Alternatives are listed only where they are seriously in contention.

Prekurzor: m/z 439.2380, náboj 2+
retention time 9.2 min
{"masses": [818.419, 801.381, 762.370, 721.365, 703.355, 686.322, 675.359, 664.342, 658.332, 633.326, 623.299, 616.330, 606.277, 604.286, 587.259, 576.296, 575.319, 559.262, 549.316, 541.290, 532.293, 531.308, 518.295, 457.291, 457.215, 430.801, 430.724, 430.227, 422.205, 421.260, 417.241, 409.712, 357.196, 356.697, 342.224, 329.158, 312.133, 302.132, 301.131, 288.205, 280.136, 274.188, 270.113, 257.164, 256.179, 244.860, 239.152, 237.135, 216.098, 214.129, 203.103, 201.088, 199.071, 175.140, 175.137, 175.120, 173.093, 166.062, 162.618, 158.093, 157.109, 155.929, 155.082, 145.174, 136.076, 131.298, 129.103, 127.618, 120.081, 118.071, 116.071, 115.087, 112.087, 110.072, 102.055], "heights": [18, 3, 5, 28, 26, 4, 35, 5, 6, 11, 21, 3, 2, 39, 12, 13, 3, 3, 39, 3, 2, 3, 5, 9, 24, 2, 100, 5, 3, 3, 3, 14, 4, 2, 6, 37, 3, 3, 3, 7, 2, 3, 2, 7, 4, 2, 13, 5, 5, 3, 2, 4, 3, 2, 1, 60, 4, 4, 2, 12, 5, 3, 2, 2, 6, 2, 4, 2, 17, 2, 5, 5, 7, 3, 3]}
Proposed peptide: RGDQFVR (prob. 99%)
PTMs: none | Monoisotopic mass: 876.4566 Da | Cleavages seen: 6 of 6 | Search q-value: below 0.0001 | From protein: DnaJ protein, putative (DVU_1876, Q72AW4) | Organism: Nitratidesulfovibrio vulgaris | Precursor neutral mass: 876.461 Da | Stretches of unproven order: none
Labelled peaks: 112.087 Imm-R-17, 120.081 Imm-F, 157.109 y1-18, 158.093 y1-17, 175.120 y1, 214.129 b2, 256.179 y2-18, 257.164 y2-17, 274.188 y2, 312.133 b3-17, 329.158 b3, 421.260 y3, 430.227 p-18^2, 430.724 p-17^2, 457.215 b4, 531.308 y4-18, 532.293 y4-17, 549.316 y4, 587.259 b5-17, 604.286 b5, 664.342 y5, 675.359 a6, 686.322 b6-17, 703.355 b6, 721.365 y6

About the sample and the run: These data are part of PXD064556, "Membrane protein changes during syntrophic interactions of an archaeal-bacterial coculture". The study covers Nitratidesulfovibrio vulgaris str. Hildenborough and Methanococcus maripaludis S2. Sample details: material: whole cells; medium: CCMA medium, anaerobic, 37 °C; time: stationary phase. The digestion used trypsin. Spectra were recorded on Orbitrap Exploris 480 using HCD fragmentation.